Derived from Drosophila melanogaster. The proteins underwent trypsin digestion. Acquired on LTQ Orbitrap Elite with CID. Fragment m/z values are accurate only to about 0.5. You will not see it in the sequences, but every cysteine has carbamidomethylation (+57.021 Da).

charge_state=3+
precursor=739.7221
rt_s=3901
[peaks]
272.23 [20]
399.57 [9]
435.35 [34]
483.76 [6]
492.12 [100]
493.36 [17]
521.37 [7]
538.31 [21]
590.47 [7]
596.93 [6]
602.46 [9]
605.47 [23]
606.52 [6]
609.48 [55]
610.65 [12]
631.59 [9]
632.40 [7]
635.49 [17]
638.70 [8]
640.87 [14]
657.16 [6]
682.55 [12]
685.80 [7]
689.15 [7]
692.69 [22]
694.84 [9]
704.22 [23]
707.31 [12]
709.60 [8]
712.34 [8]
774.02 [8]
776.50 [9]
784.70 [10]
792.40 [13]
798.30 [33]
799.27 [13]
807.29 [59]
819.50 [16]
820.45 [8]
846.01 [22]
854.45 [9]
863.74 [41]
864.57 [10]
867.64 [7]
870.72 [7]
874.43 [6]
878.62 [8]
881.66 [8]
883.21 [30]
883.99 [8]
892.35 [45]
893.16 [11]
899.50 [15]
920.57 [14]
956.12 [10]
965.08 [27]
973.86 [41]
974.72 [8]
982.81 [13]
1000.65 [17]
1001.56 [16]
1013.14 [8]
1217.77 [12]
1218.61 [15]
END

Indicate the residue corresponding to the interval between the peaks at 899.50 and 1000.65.
The residue matching the gap of 101.15 is threonine (T), residue mass 101.05.

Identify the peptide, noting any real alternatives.
1. HDGIVLYTTPSITDVLGYPR (99%)

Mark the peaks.
y2 +PR at 272.23; y3 +Y at 435.35; y4 +G at 492.12; y5 +L at 605.47; y6 +V at 704.22; y7 +D at 819.50; y8 +T at 920.57; y11 +PSI at 1217.77; y11++ at 609.48; y14++ +YTT at 792.40; b6 at 635.49; b8 +YT at 899.50; b9 +T at 1000.65; b15++ at 807.29; b16++ +L at 863.74; b17++ +G at 892.35; b18++ +Y at 973.86; b8-H2O at 881.66; b17-H2O++ at 883.21; b19-H2O++ at 1013.14; b7 or b15-H2O++ at 798.30; y5 iso1 at 606.52; y7 iso1 at 820.45